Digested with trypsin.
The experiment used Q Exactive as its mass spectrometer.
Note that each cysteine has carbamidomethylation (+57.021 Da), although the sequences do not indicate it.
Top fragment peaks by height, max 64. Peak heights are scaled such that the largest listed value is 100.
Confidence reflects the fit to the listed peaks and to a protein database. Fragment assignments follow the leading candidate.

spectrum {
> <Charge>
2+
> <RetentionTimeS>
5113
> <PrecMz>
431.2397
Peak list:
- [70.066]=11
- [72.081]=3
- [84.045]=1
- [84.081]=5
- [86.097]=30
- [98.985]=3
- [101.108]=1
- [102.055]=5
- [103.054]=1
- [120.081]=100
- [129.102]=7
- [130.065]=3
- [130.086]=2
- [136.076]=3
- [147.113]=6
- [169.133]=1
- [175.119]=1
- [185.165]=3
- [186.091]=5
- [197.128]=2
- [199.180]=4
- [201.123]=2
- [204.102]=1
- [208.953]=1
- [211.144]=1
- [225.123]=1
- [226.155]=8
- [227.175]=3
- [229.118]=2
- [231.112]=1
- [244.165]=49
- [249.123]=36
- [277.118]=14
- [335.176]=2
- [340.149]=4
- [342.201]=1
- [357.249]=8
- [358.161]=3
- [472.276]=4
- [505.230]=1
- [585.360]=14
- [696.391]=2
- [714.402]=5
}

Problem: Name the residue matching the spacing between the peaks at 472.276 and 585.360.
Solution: Delta = 113.084; match: leucine or isoleucine (L/I) (residue mass 113.084).

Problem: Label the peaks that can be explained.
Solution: {"y1 +K": 147.11, "y2 +P": 244.17, "y3 +L": 357.25, "y4 +D": 472.28, "y5 +I": 585.36, "y6 +E": 714.40, "b2 +FE": 277.12, "b4 +ID": 505.23, "y1-18": 129.10, "y1-17": 130.09, "y2-18": 226.16, "y6-18": 696.39, "a2": 249.12, "internal-ID-28": 201.12, "internal-LP": 211.14, "internal-ID": 229.12, "internal-EID-18": 340.15, "internal-IDL": 342.20, "internal-EID": 358.16, "Imm-P": 70.07, "Imm-E-18": 84.05, "Imm-K-17": 84.08, "Imm-L/I": 86.10, "Imm-K": 101.11, "Imm-E": 102.06, "Imm-F": 120.08}

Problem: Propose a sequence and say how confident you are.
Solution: FEIDLPK
Probability correct: 99%

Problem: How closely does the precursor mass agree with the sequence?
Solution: The computed m/z is 431.2395; the error is therefore +0.6 ppm.